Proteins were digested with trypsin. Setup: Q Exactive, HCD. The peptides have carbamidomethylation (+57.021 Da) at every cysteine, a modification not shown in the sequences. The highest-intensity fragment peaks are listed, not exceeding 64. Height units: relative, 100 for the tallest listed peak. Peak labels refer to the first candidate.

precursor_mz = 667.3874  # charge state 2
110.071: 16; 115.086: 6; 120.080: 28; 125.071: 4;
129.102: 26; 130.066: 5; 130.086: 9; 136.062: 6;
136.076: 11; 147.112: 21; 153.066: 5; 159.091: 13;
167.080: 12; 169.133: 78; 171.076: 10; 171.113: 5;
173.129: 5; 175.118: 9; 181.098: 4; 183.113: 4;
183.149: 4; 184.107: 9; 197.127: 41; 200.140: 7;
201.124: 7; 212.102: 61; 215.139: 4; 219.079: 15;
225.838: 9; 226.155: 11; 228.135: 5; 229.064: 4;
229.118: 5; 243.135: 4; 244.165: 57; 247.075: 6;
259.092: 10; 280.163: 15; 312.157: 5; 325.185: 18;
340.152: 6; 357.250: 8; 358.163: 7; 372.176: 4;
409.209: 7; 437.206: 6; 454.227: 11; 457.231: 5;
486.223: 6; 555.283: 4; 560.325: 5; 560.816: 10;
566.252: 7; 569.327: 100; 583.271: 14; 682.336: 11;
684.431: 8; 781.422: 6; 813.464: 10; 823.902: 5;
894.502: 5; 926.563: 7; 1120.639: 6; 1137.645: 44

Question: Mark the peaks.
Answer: 147.112: y1; 244.165: y2; 357.250: y3; 684.431: y6; 813.464: y7; 1137.645: y10; 569.327: y10++; 197.127: b2; 129.102: y1-H2O; 130.086: y1-NH3; 226.155: y2-H2O; 560.325: y10-H2O++; 560.816: y10-NH3++; 169.133: a2; 184.107: int(PN-CO); 200.140: int(NI-CO); 201.124: int(EV-CO); 212.102: int(PN); 215.139: int(IE-CO); 228.135: int(NI); 229.118: int(EV); 243.135: int(IE); 259.092: int(EE); 325.185: int(PNI); 372.176: int(IEE); 454.227: int(PNIE); 457.231: int(EEVV); 583.271: int(PNIEE); 682.336: int(PNIEEV)

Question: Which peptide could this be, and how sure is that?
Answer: PVPNIEEVVLPK, probability 0.99

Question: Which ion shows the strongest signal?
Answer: The m/z 569.327 peak is y10++, meaning the last 10 residues (PNIEEVVLPK), charge 2+.

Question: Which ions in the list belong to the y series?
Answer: y1, y2, y3, y6, y7 and y10.

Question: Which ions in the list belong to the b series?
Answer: b2.